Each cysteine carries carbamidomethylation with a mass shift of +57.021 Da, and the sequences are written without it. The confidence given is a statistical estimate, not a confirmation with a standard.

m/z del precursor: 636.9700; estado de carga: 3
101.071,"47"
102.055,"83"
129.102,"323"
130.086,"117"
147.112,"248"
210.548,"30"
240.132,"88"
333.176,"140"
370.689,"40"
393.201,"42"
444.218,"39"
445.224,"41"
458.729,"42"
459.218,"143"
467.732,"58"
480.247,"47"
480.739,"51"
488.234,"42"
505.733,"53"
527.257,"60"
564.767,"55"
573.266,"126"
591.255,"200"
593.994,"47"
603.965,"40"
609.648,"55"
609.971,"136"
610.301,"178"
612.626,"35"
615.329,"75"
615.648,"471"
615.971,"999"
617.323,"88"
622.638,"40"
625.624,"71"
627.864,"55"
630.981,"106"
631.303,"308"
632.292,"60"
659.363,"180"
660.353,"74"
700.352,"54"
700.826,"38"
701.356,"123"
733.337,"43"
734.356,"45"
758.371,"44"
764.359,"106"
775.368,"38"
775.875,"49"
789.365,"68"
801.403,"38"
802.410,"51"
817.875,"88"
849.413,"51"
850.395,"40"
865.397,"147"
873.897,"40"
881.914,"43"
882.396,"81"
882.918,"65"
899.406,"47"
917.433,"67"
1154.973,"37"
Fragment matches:
y1: 147.112
y3: 333.176
y6: 617.323
y7: 764.359
y8: 865.397
y13++: 733.337
b4: 444.218
b5: 573.266
b6: 701.356
b7: 802.410
b8++: 458.729
b16++: 881.914
y1-H2O: 129.102
y1-NH3: 130.086
y8-CH4SO: 801.403
y9-H2O++: 488.234
y14-NH3++: 789.365
y16-H2O++: 917.433
b8-NH3: 899.406
b10-NH3++: 564.767
p-H2O+++: 630.981
p-NH3+++: 631.303
Imm-Q: 101.071
Imm-E: 102.055
Peptide candidates: {"GRTEEKTNQTM(+15.99)GNIGEK": "90%"}
PTMs: oxidation on M11 | Precursor mass error: -6.6 ppm | Intensity explained: 38% | Cleavages seen: 10 of 16 | Observed mass: 1907.888 Da

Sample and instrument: Proteins were digested with trypsin. For these measurements the instrument was Orbitrap Exploris 480 and fragmentation was done by HCD.